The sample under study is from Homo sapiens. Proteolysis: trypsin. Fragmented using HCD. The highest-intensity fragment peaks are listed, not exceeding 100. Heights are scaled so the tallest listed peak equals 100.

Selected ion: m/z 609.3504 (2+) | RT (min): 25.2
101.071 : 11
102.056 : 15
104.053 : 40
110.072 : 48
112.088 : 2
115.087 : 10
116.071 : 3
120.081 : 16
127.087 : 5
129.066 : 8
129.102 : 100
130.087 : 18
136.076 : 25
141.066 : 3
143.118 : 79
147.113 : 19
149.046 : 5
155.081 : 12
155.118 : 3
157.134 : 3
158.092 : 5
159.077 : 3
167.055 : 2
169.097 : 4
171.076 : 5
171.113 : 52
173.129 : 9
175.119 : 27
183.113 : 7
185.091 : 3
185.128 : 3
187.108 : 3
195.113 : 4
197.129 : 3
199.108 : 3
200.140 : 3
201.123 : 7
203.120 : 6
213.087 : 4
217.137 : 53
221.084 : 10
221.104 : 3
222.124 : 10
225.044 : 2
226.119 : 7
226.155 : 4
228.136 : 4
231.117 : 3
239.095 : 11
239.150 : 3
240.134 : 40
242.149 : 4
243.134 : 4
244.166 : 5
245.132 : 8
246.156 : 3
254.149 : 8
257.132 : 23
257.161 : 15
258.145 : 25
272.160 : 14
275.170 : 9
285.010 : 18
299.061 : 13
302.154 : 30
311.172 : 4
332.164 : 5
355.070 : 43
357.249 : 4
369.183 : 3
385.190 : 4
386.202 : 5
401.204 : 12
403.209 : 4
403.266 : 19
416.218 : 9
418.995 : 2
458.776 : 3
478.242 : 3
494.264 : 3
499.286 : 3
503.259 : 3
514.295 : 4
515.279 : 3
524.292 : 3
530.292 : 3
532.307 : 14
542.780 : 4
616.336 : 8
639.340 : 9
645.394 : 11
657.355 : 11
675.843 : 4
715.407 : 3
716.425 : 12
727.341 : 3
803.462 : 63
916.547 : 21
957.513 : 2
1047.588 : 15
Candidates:
1. AVMISAIEKQK: firm
Formula: C53H96N14O16S
Monoisotopic mass: 1216.6849 Da
Backbone bonds with an ion: 9 of 10
Source protein: Splicing factor 3B subunit 3 (SF3B3, Q15393)
Protein's organism: Homo sapiens
Fragment matches:
  129.102 y1-H2O
  143.118 a2
  803.462 y7
  171.113 b2
  104.053 immonium M
  302.154 b3
  258.145 y2-NH3
  916.547 y8
  147.113 y1
  403.266 y3
  130.087 y1-NH3
  102.056 immonium E
  257.161 y2-H2O
  1047.588 y9
  532.307 y4
  272.160 int. ISA
  401.204 int. SAIE
  716.425 y6
  645.394 y5
  101.071 immonium Q
  275.170 y2
  254.149 int. ISA-H2O
  332.164 int. MIS
  386.202 int. EKQ
  514.295 y4-H2O
  458.776 y8²⁺
  499.286 int. IEKQ
  515.279 y4-NH3
  524.292 y9²⁺